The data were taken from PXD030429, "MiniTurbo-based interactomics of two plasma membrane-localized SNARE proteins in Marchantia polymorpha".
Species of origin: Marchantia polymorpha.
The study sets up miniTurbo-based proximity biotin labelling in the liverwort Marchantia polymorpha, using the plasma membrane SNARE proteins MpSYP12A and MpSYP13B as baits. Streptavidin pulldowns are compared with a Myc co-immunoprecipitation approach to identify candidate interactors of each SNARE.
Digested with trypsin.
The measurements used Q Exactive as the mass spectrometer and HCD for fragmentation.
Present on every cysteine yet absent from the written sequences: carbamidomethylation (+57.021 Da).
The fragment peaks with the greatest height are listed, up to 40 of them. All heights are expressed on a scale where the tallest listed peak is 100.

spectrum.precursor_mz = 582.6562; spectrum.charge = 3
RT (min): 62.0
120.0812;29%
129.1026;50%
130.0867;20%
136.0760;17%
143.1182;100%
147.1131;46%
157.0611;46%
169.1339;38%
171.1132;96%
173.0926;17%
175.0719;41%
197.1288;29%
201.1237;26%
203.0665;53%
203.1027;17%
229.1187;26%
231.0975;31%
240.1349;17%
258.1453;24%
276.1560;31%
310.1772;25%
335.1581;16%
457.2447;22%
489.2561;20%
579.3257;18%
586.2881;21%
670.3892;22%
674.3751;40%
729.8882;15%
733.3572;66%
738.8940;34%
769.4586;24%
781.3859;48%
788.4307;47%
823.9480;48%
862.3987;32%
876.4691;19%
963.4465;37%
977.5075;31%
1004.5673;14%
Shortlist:
1. ATGKIAQVPVSDAYLGR (very likely)
Modified residues: none
Formula: C77H128N22O24
Monoisotopic mass: 1744.9472 Da
Precursor mass error: -0.2 ppm
Organism: Marchantia polymorpha
Measured neutral mass: 1744.947 Da
Stretches of unproven order: A1-T2, G3-Q7, P9-V10, S11-D12, A13-R17
Identified fragments:
579.3257: y5
781.3859: y7 +SD
977.5075: y9 +PV
489.2561: y9 2+
173.0926: b2 +AT
670.3892: b7
769.4586: b8 +V
136.0760: immonium Y
Apparently also in the isolation window: SDTEFEFYK (2+), giving y1 147.1131, b2 203.0665, y2 310.1772, y3 457.2447, y4 586.2881, y5 733.3572, y6 862.3987, y7 963.4465